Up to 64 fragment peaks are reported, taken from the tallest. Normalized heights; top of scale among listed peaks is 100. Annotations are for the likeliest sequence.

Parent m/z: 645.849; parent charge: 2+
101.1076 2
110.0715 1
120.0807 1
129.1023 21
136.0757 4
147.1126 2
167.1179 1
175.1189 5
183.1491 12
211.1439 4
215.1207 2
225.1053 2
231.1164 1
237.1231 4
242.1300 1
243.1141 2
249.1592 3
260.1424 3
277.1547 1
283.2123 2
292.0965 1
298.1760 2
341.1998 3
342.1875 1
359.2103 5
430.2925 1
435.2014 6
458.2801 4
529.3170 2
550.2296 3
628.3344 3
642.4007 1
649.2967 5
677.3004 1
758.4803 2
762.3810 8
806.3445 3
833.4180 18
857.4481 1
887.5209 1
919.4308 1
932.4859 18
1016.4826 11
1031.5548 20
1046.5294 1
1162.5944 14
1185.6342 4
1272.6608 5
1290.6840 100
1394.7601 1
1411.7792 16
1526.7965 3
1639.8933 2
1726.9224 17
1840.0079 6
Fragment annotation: a1 = 101.1076; y1 = 175.1189; b2-H2O = 242.1300; b2-NH3 = 243.1141; b2 = 260.1424; b3-H2O = 341.1998; b3-NH3 = 342.1875; b3 = 359.2103; y3 = 435.2014; b4 = 458.2801; b5 = 529.3170; y4 = 550.2296; b6 = 642.4007; y5 = 649.2967; y6 = 762.3810; y7 = 833.4180; y8 = 932.4859; y9 = 1031.5548; y10 = 1162.5944; p = 1290.6840
Putative peptide: KMVVALVDMER - 99%
Modifications: none
Explained intensity: 61%
Cleavages seen: 9 of 10
Measured neutral mass: 1289.683 Da
Residues the ladder does not order: M9-E10

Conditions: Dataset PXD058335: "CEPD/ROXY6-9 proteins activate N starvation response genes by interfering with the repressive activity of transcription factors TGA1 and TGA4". Species: Arabidopsis thaliana. Conditions of this sample: strain: Col-0; material: root; treatment: biotin 150 µM, 1 h; extract: streptavidin pull-down of biotinylated proteins. Peptides were generated by digestion with trypsin. Instrument used: Q Exactive HF. Fragments with a clear isotope pattern were recalculated as singly charged ions.